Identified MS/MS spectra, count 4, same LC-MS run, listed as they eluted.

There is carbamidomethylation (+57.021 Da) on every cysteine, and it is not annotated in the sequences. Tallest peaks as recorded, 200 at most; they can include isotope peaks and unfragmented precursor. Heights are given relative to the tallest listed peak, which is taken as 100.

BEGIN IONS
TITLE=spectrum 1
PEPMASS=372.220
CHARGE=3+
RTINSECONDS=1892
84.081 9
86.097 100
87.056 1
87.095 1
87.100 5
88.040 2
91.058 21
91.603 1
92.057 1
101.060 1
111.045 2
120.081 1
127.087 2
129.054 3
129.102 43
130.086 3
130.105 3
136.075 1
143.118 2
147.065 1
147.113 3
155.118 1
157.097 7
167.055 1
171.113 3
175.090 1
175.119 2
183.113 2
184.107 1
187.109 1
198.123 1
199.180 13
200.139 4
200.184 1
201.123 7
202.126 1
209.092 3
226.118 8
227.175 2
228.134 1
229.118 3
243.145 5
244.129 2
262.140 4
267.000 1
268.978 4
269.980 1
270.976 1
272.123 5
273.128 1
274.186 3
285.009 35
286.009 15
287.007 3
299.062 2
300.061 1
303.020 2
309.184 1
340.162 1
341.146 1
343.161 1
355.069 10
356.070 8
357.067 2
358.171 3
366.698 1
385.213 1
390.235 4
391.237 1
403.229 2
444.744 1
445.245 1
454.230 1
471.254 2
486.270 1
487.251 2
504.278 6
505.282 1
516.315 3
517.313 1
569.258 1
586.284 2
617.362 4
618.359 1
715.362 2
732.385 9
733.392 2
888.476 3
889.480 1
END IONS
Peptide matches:
1. IIGVDINKDK	0.99
Chemical formula: C49H87N13O16
Calculated monoisotopic mass: 1113.6394 Da
Taxon: Homo sapiens
Observed mass: 1113.638 Da
Marked peaks:
| m/z | ion |
|---|---|
| 84.081 | imm. K-NH3 |
| 86.097 | imm. L/I |
| 87.056 | imm. N |
| 87.100 | imm. L/I M+1 |
| 88.040 | imm. D |
| 129.102 | y1-H2O |
| 130.086 | y1-NH3 |
| 130.105 | y1-H2O M+1 |
| 143.118 | internal-IG-CO |
| 147.113 | y1 |
| 157.097 | internal-GV |
| 171.113 | internal-IG |
| 187.109 | y3-NH3++ |
| 199.180 | a2 |
| 200.139 | internal-IN-CO |
| 200.184 | a2 M+1 |
| 201.123 | internal-DI-CO |
| 202.126 | internal-DI-CO M+1 |
| 227.175 | b2 |
| 228.134 | internal-IN |
| 229.118 | internal-DI |
| 243.145 | internal-NK |
| 244.129 | y2-H2O |
| 262.140 | y2 |
| 272.123 | internal-GVD |
| 273.128 | internal-GVD M+1 |
| 309.184 | y5++ |
| 343.161 | internal-DIN |
| 358.171 | internal-NKD |
| 366.698 | y6++ |
| 390.235 | y3 |
| 391.237 | y3 M+1 |
| 444.744 | y8++ |
| 445.245 | y8++ M+1 |
| 471.254 | internal-DINK |
| 486.270 | y4-H2O |
| 487.251 | y4-NH3 |
| 504.278 | y4 |
| 505.282 | y4 M+1 |
| 617.362 | y5 |
| 715.362 | y6-NH3 |
| 732.385 | y6 |
| 733.392 | y6 M+1 |
| 888.476 | y8 |
| 889.480 | y8 M+1 |

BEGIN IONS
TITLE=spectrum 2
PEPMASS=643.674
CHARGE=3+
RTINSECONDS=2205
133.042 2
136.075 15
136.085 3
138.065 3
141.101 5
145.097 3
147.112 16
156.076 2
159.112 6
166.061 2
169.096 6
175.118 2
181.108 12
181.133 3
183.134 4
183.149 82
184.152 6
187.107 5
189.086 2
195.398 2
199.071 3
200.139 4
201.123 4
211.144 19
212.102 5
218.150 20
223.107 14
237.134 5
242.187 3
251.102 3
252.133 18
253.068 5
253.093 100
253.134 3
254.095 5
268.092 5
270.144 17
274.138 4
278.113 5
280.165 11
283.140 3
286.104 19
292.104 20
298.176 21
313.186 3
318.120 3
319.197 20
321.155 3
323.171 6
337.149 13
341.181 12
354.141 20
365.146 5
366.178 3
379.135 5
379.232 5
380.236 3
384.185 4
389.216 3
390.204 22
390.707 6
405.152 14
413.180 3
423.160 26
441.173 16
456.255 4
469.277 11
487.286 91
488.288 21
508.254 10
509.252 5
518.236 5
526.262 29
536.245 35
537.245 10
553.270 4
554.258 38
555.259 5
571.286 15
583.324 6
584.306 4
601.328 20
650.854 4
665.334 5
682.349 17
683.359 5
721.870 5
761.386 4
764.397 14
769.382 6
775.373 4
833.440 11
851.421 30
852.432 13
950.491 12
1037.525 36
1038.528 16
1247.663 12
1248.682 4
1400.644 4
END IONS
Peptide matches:
1. HDTSLKPISVSYNPATAK	0.99
Chemical formula: C85H137N23O28
Calculated monoisotopic mass: 1928.0003 Da
Taxon: Homo sapiens
Observed mass: 1928.000 Da
Marked peaks:
| m/z | ion |
|---|---|
| 136.075 | imm. Y |
| 141.101 | internal-PA-CO |
| 147.112 | y1 |
| 169.096 | internal-PA |
| 183.149 | internal-PI-CO |
| 184.152 | internal-PI-CO M+1 |
| 187.107 | y4-NH3++ |
| 189.086 | internal-TS |
| 200.139 | y2-H2O |
| 201.123 | y2-NH3 |
| 211.144 | internal-PI |
| 212.102 | internal-NP |
| 218.150 | y2 |
| 223.107 | internal-SY-CO |
| 242.187 | internal-LK |
| 251.102 | internal-SY |
| 252.133 | internal-PAT-H2O |
| 253.093 | b2 |
| 253.134 | internal-PAT-H2O M+1 |
| 254.095 | b2 M+1 |
| 270.144 | internal-PAT |
| 274.138 | internal-SVS |
| 278.113 | internal-YN |
| 280.165 | internal-PIS-H2O |
| 283.140 | internal-NPA |
| 298.176 | internal-PIS |
| 319.197 | y3 |
| 341.181 | internal-PATA |
| 354.141 | b3 |
| 365.146 | internal-SYN |
| 384.185 | internal-NPAT |
| 390.204 | b7++ |
| 390.707 | b7++ M+1 |
| 413.180 | a4 |
| 423.160 | b4-H2O |
| 441.173 | b4 |
| 469.277 | y5-H2O |
| 487.286 | y5 |
| 488.288 | y5 M+1 |
| 526.262 | a5 |
| 536.245 | b5-H2O |
| 537.245 | b5-H2O M+1 |
| 554.258 | b5 |
| 555.259 | b5 M+1 |
| 583.324 | b11++ |
| 584.306 | y6-NH3 |
| 601.328 | y6 |
| 665.334 | b6-NH3 |
| 682.349 | b6 |
| 721.870 | b13++ |
| 761.386 | b7-H2O |
| 764.397 | y7 |
| 851.421 | y8 |
| 852.432 | y8 M+1 |
| 950.491 | y9 |
| 1037.525 | y10 |
| 1038.528 | y10 M+1 |
| 1247.663 | y12 |

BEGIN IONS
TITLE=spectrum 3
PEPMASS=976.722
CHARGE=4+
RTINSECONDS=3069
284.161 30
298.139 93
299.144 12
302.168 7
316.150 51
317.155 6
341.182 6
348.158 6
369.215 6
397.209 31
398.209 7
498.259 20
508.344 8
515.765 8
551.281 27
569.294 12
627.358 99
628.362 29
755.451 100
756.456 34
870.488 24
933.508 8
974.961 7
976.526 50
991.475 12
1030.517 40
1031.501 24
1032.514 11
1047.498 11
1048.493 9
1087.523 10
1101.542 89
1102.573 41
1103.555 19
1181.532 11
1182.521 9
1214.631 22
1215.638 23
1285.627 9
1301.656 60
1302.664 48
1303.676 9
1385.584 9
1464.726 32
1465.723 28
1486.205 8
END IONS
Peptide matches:
1. DVTVTAIGIGDM(ox)FHEKHESENLYSIACDKPQQVR	0.90
Chemical formula: C167H263N47O57S2
Calculated monoisotopic mass: 3902.8567 Da
Taxon: Homo sapiens
Observed mass: 3902.859 Da
Marked peaks:
| m/z | ion |
|---|---|
| 284.161 | internal-TVT-H2O |
| 298.139 | b3-H2O |
| 299.144 | b3-H2O M+1 |
| 302.168 | internal-TVT |
| 316.150 | b3 |
| 317.155 | b3 M+1 |
| 341.182 | internal-DKP |
| 397.209 | b4-H2O |
| 398.209 | b4-H2O M+1 |
| 498.259 | b5-H2O |
| 515.765 | y8++ |
| 551.281 | y9++ |
| 569.294 | b6-H2O |
| 627.358 | y5 |
| 628.362 | y5 M+1 |
| 755.451 | y6 |
| 756.456 | y6 M+1 |
| 870.488 | b9 |
| 1030.517 | y8 |
| 1087.523 | y18++ |
| 1101.542 | y9 |
| 1214.631 | y10 |
| 1215.638 | y10 M+1 |
| 1301.656 | y11 |
| 1302.664 | y11 M+1 |
| 1303.676 | y11 M+2 |
| 1464.726 | y12 |
| 1465.723 | y12 M+1 |

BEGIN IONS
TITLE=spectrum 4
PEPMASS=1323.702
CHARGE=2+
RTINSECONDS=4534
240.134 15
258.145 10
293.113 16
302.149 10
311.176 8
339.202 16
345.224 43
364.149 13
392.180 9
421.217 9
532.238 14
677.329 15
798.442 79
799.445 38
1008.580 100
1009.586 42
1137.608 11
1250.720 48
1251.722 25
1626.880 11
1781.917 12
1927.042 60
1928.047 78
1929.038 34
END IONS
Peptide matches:
1. VASVYEAPGFFLDLEPIPGALDAVR	0.90
Chemical formula: C124H188N28O36
Calculated monoisotopic mass: 2645.3741 Da
Taxon: Homo sapiens
Observed mass: 2645.389 Da
Marked peaks:
| m/z | ion |
|---|---|
| 240.134 | b3-H2O |
| 258.145 | b3 |
| 293.113 | internal-YE |
| 302.149 | internal-PGF |
| 339.202 | b4-H2O |
| 345.224 | y3 |
| 364.149 | internal-YEA |
| 392.180 | internal-VYE |
| 677.329 | internal-PGFFLD |
| 798.442 | y8 |
| 799.445 | y8 M+1 |
| 1008.580 | y10 |
| 1009.586 | y10 M+1 |
| 1137.608 | y11 |
| 1250.720 | y12 |
| 1251.722 | y12 M+1 |
| 1927.042 | y18 |
| 1928.047 | y18 M+1 |
| 1929.038 | y18 M+2 |

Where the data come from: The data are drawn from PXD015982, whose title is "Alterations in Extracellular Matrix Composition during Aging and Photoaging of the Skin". Sample species: Homo sapiens. Recorded for this sample: material: skin, hip; extract: cellular fraction (NaCl/CHAPS). Cleavage enzyme: trypsin. Instrument of acquisition: LTQ Orbitrap Velos.